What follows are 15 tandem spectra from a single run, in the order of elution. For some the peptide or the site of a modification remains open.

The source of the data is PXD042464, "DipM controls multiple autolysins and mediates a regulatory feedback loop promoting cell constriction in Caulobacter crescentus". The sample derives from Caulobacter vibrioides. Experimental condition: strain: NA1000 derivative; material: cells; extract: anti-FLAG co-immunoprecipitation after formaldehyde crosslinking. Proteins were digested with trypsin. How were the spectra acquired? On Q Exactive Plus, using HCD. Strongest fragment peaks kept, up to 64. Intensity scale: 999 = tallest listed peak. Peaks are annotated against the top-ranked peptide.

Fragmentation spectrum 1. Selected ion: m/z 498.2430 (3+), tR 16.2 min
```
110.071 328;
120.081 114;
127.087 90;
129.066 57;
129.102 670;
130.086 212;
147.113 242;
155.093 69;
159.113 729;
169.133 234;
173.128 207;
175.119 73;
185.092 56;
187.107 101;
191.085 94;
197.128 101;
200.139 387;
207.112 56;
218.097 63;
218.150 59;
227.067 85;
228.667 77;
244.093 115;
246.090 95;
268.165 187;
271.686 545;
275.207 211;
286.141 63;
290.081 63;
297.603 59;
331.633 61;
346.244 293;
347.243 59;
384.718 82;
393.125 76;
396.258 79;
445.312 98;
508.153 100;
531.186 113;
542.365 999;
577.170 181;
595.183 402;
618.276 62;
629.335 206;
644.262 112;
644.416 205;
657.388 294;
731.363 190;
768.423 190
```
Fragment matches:
129.102 y1-H2O+
130.086 y1-NH3+
147.113 y1+
169.133 internal PV-CO
197.128 internal PV
200.139 internal AK
218.097 a2+
244.093 internal QD
246.090 b2+
268.165 internal PVA
271.686 y5++
275.207 y2+
346.244 y3+
384.718 y7-NH3++
393.125 b3+
396.258 internal PVAK
445.312 y4+
508.153 b4+
531.186 b5-CH4SO+
542.365 y5+
577.170 b5-H2O+
595.183 b5+
657.388 y6+
768.423 y7-NH3+
Peptide call: [Carbamyl]-MAM[Oxidation]DSLQDPVAKK, probability 0.75 / [Carbamyl]-M[Oxidation]AMDSLQDPVAKK, probability 0.10
Source protein: Soluble lytic murein transglycosylase SdpA (sdpA, A0A0H3C7P1)
Position in protein: 76-88
Taxon: Caulobacter vibrioides
Precursor neutral mass: 1491.707 Da

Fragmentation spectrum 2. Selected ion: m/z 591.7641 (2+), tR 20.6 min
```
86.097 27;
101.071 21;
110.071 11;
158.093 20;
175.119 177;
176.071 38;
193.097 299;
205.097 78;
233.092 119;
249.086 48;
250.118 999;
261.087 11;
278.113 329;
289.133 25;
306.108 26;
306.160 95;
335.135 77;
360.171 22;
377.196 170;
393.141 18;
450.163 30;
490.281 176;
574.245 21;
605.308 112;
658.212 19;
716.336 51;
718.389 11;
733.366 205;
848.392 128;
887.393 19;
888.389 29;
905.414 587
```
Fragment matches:
86.097 L/I immonium
101.071 Q immonium
158.093 y1-NH3+
175.119 y1+
250.118 a2+
278.113 b2+
289.133 y2-NH3+
306.160 y2+
335.135 b3+
360.171 y3-NH3+
377.196 y3+
450.163 b4+
490.281 y4+
605.308 y5+
716.336 y6-NH3+
733.366 y6+
848.392 y7+
888.389 y8-NH3+
905.414 y8+
Peptide call: [Carbamidomethyl]-GYGDQDLAMR, probability 0.55 / anything else, probability 0.45
Precursor neutral mass: 1181.514 Da

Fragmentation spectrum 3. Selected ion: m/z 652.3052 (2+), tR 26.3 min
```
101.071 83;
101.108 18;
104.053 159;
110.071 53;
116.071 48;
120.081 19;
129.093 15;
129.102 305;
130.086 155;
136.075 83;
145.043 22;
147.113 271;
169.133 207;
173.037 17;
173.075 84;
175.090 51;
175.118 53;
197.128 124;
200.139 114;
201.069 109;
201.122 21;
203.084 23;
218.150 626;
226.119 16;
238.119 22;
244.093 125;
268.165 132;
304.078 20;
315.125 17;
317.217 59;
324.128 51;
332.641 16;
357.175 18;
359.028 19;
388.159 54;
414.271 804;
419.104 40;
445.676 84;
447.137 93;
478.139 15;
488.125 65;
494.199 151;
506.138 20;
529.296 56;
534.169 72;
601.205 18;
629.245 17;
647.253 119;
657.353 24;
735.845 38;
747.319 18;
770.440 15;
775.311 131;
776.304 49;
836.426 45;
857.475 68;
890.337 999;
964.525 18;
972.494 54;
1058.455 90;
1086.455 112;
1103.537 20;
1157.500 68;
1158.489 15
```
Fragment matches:
101.071 Q immonium
101.108 K immonium
104.053 M immonium
129.102 y1-H2O+
130.086 y1-NH3+
147.113 y1+
169.133 internal PV-CO
175.090 a2+
197.128 internal PV
200.139 y2-H2O+
201.122 y2-NH3+
203.084 b2+
218.150 y2+
244.093 internal QD
268.165 internal PVA
317.217 y3+
357.175 internal LQD
414.271 y4+
447.137 b4+
529.296 y5+
534.169 b5+
629.245 b6-H2O+
647.253 b6+
657.353 y6+
747.319 a7+
770.440 y7+
775.311 b7+
857.475 y8+
890.337 b8+
1086.455 b10+
1157.500 b11+
Peptide call: MAM[Oxidation]D[Dehydrated]SLQDPVAK, probability 0.50 / M[Oxidation]AMD[Dehydrated]SLQDPVAK, probability 0.20 / anything else, probability 0.30
Precursor neutral mass: 1302.596 Da

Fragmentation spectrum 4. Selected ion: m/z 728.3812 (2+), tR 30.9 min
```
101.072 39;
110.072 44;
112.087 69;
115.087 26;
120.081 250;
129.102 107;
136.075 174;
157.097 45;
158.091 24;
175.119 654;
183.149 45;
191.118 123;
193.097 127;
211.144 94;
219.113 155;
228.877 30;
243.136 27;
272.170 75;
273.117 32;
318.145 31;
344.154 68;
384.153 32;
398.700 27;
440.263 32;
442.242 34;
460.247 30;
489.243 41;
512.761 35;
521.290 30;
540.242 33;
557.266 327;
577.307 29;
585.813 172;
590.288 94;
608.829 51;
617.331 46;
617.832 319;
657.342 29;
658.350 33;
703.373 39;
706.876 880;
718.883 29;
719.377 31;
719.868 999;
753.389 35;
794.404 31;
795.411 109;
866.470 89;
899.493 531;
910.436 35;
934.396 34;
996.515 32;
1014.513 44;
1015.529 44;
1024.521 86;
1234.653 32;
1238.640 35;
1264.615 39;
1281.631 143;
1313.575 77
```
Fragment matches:
101.072 Q immonium
112.087 R-NH3 immonium
129.102 a1+
157.097 b1+
158.091 y1-NH3+
175.119 y1+
273.117 y2-NH3+
344.154 y3-NH3+
442.242 b3+
489.243 y4+
540.242 b4-NH3+
557.266 b4+
585.813 y10++
590.288 y5+
703.373 y6+
719.377 p-H2O++
719.868 p-NH3++
753.389 b6+
866.470 b7+
899.493 y8+
996.515 y9-H2O+
1014.513 y9+
1264.615 b11-NH3+
1281.631 b11+
Peptide call: [Carbamyl]-LERDPVITQADR, probability 0.85 / anything else, probability 0.15
Chemical formula: C60H102N20O22
Source protein: Soluble lytic murein transglycosylase SdpA (sdpA, A0A0H3C7P1)
Position in protein: 426-437
Taxon: Caulobacter vibrioides
Precursor neutral mass: 1454.748 Da

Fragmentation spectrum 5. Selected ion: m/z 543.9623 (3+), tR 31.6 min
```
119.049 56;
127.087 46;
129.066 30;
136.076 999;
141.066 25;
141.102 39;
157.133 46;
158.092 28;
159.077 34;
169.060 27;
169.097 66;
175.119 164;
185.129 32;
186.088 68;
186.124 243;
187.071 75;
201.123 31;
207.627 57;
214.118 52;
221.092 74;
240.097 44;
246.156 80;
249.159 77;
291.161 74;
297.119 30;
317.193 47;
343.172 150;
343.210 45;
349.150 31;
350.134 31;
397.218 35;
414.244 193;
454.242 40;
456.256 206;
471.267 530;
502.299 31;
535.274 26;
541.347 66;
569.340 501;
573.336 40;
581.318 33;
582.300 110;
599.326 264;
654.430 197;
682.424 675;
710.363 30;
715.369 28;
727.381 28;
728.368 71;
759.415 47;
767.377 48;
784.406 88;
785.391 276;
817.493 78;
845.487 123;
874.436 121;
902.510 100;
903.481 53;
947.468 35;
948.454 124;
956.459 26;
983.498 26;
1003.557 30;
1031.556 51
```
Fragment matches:
136.076 Y immonium
141.102 internal PA-CO
158.092 y1-NH3+
159.077 internal AD-CO
169.097 internal PA
175.119 y1+
186.088 internal QG
187.071 internal AD
207.627 y4++
221.092 internal YG
246.156 y2+
317.193 y3+
343.172 b3+
350.134 internal YGQ[Deamidated]
397.218 y4-NH3+
414.244 y4+
454.242 y5-NH3+
456.256 b4+
471.267 y5+
541.347 a5+
569.340 b5+
582.300 y6-NH3+
599.326 y6+
654.430 a6+
682.424 b6+
728.368 y7+
785.391 y8+
817.493 a7+
845.487 b7+
902.510 b8+
948.454 y9+
1003.557 a9+
1031.556 b9+
Peptide call: RADILLYGQ[Deamidated]QGPAAR, probability 0.99
Chemical formula: C71H116N22O22
Source protein: Soluble lytic murein transglycosylase SdpA (sdpA, A0A0H3C7P1)
Position in protein: 209-223
Taxon: Caulobacter vibrioides
Precursor neutral mass: 1628.865 Da

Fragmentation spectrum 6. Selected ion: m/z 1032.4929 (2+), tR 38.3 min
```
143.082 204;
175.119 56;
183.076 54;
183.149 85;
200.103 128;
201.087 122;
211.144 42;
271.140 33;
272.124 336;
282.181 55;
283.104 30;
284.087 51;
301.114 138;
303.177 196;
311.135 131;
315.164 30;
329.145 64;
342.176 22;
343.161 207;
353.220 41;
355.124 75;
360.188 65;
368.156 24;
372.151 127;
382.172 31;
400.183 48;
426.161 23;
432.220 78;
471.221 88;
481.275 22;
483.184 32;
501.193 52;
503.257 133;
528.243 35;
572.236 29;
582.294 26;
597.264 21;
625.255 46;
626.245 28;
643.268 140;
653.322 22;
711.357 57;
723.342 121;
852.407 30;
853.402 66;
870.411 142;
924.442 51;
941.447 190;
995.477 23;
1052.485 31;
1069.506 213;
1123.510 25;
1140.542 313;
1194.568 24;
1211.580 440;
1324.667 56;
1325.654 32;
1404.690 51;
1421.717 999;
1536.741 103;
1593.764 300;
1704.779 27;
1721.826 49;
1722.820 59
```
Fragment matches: nothing assigned
Peptide call: no peptide assigned
Precursor neutral mass: 2062.971 Da

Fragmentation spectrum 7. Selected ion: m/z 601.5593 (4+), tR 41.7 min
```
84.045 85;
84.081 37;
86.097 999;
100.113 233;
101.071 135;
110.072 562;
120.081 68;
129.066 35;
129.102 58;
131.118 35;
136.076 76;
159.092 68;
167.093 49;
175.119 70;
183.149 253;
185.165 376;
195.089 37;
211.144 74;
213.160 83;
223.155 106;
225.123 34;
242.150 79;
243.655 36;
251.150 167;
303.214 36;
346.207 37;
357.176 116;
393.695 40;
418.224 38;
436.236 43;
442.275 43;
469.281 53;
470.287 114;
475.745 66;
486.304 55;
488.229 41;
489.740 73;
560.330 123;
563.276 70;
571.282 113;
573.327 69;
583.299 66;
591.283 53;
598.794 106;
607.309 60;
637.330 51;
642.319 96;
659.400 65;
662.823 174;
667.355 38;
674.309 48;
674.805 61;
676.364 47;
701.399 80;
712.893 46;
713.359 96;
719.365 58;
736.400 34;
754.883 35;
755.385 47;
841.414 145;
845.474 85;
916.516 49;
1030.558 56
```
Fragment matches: nothing assigned
Peptide call: unassigned
Precursor neutral mass: 2402.208 Da

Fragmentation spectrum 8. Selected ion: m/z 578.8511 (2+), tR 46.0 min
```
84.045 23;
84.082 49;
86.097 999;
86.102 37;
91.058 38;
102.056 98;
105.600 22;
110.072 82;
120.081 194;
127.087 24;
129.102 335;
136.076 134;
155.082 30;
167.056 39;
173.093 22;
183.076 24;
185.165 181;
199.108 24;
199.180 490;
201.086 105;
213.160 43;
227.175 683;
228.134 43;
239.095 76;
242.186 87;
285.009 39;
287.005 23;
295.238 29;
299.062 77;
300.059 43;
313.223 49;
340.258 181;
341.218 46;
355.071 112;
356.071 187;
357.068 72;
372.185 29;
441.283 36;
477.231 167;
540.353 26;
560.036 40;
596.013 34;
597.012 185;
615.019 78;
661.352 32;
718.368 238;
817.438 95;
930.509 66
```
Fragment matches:
84.082 K-NH3 immonium
86.097 L/I immonium
185.165 internal IV-CO
199.180 a2+
213.160 internal IV
227.175 b2+
228.134 internal VGA
242.186 internal LK
313.223 internal ALK
340.258 b3+
341.218 internal IVGA
372.185 internal KAGD
477.231 y5+
661.352 y7+
718.368 y8+
817.438 y9+
930.509 y10+
Peptide call: LLIVGALKAGDS, probability 0.80 / anything else, probability 0.20
Precursor neutral mass: 1155.688 Da

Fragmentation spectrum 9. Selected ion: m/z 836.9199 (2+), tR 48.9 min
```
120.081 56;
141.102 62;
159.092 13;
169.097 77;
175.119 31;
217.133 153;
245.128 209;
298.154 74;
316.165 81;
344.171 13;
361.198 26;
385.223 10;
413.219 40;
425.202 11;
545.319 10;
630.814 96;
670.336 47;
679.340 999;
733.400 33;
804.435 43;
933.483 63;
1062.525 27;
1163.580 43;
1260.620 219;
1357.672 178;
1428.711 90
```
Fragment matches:
120.081 F immonium
141.102 internal PA-CO
159.092 W immonium
169.097 internal PA
175.119 y1+
217.133 a2+
245.128 b2+
298.154 b3-H2O+
316.165 b3+
344.171 y2-NH3+
361.198 y2+
385.223 a4+
413.219 b4+
425.202 internal PPTE
545.319 y4+
630.814 y11++
670.336 y12-H2O++
679.340 y12++
733.400 y6+
804.435 y7+
933.483 y8+
1062.525 y9+
1260.620 y11+
1357.672 y12+
1428.711 y13+
Peptide call: FPAPPTEEASTAIWR, probability 0.99
Chemical formula: C77H113N19O23
Source protein: Soluble lytic murein transglycosylase SdpA (sdpA, A0A0H3C7P1)
Position in protein: 291-305
Taxon: Caulobacter vibrioides
Precursor neutral mass: 1671.825 Da
Specificity: one end was not made by the enzyme

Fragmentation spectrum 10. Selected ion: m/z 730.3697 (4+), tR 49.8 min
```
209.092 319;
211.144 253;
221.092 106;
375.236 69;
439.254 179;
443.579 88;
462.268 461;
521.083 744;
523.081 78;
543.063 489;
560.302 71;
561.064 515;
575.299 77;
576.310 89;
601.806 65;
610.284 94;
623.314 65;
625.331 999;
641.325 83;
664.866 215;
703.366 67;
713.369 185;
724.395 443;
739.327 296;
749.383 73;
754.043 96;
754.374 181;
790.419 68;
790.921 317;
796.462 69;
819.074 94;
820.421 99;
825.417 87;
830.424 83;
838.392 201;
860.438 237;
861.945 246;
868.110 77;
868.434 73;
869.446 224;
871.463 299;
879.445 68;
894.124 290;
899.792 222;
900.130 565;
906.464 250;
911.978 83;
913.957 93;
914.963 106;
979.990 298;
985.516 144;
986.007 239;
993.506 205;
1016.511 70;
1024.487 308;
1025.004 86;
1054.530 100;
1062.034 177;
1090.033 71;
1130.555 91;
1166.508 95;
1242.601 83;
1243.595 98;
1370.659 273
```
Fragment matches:
221.092 b2+
375.236 y3+
439.254 internal PLLD
462.268 y4+
576.310 internal PLLDH
625.331 y5+
641.325 b6-H2O+
713.369 internal PLLDHH
724.395 y6+
754.043 y20+++
754.374 y20+++ 13C
860.438 y16-H2O++
869.446 y16++
871.463 y7+
900.130 y24+++
979.990 b18-H2O++
993.506 y18++
1024.487 b19++
1062.034 y19++
1130.555 y20++
Peptide call: GYPLLDHHFTPRP[Oxidation]GAAETAFVYSISR, probability 0.35 / anything else, probability 0.65
Precursor neutral mass: 2917.450 Da

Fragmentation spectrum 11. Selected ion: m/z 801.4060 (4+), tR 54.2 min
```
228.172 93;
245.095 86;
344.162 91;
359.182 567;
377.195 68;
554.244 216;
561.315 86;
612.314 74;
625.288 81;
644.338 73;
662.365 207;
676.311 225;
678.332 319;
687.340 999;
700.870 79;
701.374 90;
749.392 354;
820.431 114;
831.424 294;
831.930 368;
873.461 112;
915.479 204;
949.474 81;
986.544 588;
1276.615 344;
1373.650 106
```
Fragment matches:
245.095 internal PM[Oxidation]
344.162 internal PM[Oxidation]V
359.182 y2-H2O+
377.195 y2+
554.244 internal PPTEE
561.315 y4+
662.365 y5+
676.311 internal PM[Oxidation]VANF
678.332 y12-H2O++
687.340 y12++
700.870 b13++
701.374 b13++ 13C
749.392 y6+
820.431 y7+
831.424 b15++
831.930 b15++ 13C
873.461 b8+
915.479 b17++
949.474 y8+
986.544 b9+
1276.615 y11+
1373.650 y12+
Peptide call: RKGMDTLALPM[Oxidation]VANFPAPPTEEASTAIW[Oxidation]R, probability 0.35 / anything else, probability 0.65
Precursor neutral mass: 3201.595 Da

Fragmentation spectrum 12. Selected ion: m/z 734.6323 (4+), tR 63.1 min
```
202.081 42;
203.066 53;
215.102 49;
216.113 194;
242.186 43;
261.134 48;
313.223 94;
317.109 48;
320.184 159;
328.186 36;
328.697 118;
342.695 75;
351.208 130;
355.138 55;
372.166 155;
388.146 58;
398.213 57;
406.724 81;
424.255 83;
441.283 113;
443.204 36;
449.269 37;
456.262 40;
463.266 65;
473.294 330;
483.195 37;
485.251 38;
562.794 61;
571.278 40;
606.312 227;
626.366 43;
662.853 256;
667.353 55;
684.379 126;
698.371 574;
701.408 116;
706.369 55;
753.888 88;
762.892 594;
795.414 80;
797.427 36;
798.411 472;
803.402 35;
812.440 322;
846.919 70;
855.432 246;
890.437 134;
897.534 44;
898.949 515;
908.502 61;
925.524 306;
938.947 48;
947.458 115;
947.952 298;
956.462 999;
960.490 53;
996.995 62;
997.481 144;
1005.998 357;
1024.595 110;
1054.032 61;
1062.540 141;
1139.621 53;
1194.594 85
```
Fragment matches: nothing assigned
Peptide call: no peptide assigned
Precursor neutral mass: 2934.500 Da

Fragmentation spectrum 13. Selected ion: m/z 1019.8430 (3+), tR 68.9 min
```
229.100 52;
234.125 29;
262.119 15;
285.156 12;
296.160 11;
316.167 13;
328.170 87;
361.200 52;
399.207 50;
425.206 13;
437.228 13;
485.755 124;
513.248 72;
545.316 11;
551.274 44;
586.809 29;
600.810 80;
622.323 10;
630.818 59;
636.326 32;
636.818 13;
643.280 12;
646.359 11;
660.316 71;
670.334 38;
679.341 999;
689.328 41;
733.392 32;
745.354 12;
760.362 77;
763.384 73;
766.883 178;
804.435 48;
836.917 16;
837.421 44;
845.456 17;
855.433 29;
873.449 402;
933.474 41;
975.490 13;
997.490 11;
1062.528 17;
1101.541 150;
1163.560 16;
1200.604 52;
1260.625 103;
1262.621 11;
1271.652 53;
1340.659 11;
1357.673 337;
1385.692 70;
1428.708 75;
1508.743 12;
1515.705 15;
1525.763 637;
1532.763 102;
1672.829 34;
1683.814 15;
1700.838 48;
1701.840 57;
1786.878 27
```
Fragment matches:
229.100 b4-H2O++
234.125 internal NF-CO
262.119 internal NF
285.156 internal VAN
296.160 internal PPT
316.167 internal FPA
328.170 internal PMV
361.200 y2+
399.207 internal PMVA
437.228 b8++
485.755 b9++
513.248 internal PMVAN
545.316 y4+
551.274 b10++
600.810 b11++
630.818 y11++
636.326 b12++
646.359 y5+
660.316 internal PMVANF
670.334 y12-H2O++
679.341 y12++
689.328 b6+
733.392 y6+
760.362 b7+
763.384 y14++
766.883 b14++
804.435 y7+
836.917 y15++
845.456 a8+
855.433 b8-H2O+
873.449 b8+
933.474 y8+
1062.528 y9+
1101.541 b10+
1163.560 y10+
1200.604 b11+
1260.625 y11+
1271.652 b12+
1340.659 y12-NH3+
1357.673 y12+
1385.692 b13+
1428.708 y13+
1508.743 y14-NH3+
1525.763 y14+
1532.763 b14+
1672.829 y15+
1683.814 b16-NH3+
1700.838 b16+
1701.840 b16+ 13C
1786.878 y16+
Peptide call: [Carbamyl]-KGMDTLALPMVANFPAPPTEEASTAIWR, probability 0.70 / anything else, probability 0.30
Precursor neutral mass: 3056.507 Da

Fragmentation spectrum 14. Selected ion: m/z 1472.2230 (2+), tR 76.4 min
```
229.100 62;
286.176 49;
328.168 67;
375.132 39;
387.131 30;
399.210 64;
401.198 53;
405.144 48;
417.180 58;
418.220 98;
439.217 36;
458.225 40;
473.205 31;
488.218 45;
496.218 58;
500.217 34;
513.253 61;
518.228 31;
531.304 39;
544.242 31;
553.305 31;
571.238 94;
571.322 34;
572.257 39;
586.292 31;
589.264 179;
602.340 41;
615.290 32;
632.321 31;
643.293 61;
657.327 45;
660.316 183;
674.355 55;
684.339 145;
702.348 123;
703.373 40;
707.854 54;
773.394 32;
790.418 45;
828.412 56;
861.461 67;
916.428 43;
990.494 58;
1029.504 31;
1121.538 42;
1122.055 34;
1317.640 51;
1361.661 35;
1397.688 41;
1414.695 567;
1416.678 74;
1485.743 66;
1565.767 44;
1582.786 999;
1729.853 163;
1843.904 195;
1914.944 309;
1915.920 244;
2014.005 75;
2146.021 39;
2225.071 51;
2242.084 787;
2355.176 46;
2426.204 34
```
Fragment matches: nothing assigned
Peptide call: no confident match
Precursor neutral mass: 2942.431 Da

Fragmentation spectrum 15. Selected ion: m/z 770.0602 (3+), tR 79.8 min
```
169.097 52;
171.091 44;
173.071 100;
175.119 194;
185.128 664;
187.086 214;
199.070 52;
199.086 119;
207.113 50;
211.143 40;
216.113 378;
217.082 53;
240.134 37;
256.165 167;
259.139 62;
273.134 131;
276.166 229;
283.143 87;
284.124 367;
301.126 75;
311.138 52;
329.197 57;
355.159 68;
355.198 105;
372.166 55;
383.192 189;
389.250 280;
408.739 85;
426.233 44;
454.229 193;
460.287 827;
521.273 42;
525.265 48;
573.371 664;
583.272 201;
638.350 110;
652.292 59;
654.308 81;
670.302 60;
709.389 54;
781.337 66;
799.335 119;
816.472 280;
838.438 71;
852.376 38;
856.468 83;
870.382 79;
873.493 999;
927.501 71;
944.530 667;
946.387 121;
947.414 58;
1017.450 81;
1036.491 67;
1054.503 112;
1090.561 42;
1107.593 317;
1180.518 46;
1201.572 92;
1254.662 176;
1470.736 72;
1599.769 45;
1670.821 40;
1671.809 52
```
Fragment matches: nothing assigned
Peptide call: unassigned
Precursor neutral mass: 2307.159 Da